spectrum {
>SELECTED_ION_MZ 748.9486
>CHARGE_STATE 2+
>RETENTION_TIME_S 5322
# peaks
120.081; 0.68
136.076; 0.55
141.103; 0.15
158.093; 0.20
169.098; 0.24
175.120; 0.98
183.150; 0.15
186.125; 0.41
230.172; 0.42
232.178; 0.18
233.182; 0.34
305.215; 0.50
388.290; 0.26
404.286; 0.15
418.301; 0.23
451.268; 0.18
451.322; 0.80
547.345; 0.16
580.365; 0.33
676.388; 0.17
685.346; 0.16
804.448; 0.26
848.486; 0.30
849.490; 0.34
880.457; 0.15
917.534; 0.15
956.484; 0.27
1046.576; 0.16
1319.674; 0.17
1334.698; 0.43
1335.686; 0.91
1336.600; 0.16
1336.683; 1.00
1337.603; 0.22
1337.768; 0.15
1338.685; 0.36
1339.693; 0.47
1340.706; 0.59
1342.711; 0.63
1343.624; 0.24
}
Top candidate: (+304.21)-LEEQLEK(+304.21)
Conf.: about even, 50%
Could also be: (+304.21)-LEEQIEK(+304.21) [about even, 50%]
The sequence fits with Ile and with Leu.
Marked peaks (first sequence): 451.322 -> y1, 580.365 -> y2, 418.301 -> b1, 547.345 -> b2, 676.388 -> b3, 804.448 -> b4, 917.534 -> b5, 1046.576 -> b6, 305.215 -> intact tag

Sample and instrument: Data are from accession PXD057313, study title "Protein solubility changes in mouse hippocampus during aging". Sample origin: Mus musculus. Conditions of this sample: run type: fraction series; material: hippocampus; fraction: 34. Proteolysis: trypsin. Tandem mass spectra were obtained on Orbitrap Exploris 480 by means of HCD fragmentation.